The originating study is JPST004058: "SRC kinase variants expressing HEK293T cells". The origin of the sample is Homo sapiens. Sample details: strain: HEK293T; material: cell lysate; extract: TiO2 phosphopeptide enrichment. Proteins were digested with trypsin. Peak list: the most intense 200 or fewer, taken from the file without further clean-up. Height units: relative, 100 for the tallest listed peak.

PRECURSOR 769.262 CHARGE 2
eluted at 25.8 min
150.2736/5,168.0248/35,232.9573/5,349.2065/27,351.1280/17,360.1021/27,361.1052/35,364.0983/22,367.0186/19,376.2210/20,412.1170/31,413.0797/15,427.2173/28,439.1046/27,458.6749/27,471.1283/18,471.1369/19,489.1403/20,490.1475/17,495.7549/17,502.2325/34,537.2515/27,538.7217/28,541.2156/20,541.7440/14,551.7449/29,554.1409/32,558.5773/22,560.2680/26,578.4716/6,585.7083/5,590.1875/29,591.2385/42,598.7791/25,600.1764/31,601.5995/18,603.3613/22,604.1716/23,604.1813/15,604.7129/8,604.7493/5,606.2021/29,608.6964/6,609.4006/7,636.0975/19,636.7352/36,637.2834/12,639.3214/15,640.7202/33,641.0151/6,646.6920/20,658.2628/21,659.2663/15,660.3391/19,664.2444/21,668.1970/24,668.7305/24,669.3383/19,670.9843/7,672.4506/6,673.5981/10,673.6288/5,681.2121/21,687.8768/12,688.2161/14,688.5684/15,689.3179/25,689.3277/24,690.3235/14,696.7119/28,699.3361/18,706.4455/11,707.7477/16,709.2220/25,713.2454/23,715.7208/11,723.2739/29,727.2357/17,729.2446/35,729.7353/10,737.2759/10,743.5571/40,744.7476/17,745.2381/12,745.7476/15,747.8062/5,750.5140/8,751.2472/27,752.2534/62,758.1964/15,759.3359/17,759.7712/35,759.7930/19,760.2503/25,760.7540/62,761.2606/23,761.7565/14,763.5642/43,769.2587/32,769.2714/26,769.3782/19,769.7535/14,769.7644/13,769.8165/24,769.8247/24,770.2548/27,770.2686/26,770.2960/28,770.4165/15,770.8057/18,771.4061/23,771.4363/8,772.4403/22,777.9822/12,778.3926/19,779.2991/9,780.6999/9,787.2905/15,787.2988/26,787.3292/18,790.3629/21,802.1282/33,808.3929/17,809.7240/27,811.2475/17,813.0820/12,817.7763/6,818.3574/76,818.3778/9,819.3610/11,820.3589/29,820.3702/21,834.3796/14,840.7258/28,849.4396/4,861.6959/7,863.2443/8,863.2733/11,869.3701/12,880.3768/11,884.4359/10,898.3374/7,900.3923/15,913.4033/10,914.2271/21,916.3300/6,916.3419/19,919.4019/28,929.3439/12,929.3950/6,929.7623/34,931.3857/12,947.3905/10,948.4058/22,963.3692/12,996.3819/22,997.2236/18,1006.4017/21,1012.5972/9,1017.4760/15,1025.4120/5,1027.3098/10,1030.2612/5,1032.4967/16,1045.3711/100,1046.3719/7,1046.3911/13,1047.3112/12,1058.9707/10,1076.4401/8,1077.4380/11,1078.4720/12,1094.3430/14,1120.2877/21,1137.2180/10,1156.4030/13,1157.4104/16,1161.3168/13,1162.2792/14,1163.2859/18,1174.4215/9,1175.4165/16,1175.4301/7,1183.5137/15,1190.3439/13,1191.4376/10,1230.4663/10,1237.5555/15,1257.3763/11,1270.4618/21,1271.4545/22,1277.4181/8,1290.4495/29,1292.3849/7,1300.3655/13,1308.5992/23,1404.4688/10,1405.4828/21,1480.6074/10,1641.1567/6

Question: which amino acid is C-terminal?
D, that is, aspartate.

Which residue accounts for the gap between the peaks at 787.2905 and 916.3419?
Subtraction gives 129.0514, which matches the residue mass of glutamate (E) (129.0426).

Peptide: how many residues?
Peptide length = 12 residues.

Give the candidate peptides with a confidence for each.
- YVIS[Phospho]DEEEEDDD 99%

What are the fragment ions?
- 364.10: y3
- 376.22: b3
- 560.27: b5-H3PO4
- 604.17: y5-H2O
- 689.32: b6-H3PO4
- 690.32: b6-H3PO4 isotope
- 760.25: precursor-H2O²⁺
- 760.75: precursor-NH3²⁺
- 761.26: precursor-NH3²⁺ isotope
- 761.76: precursor-NH3²⁺ 2nd isotope
- 769.26: precursor²⁺
- 769.75: precursor²⁺ isotope
- 787.29: b6
- 818.36: b7-H3PO4
- 819.36: b7-H3PO4 isotope
- 898.34: b7-H2O
- 916.34: b7
- 947.39: b8-H3PO4
- 1045.37: b8
- 1046.37: b8 isotope
- 1076.44: b9-H3PO4
- 1156.40: b9-H2O
- 1157.41: b9-H2O isotope
- 1162.28: y9
- 1163.29: y9 isotope
- 1174.42: b9
- 1175.43: b9 isotope
- 1257.38: y10-H2O
- 1271.45: b10-H2O
- 1404.47: b11

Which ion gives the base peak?
The peak at m/z 1045.3711 is the ion b8, which here means the first 8 residues (YVISDEEE), charge 1+.

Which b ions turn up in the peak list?
b3, b6, b7, b8, b9 and b11.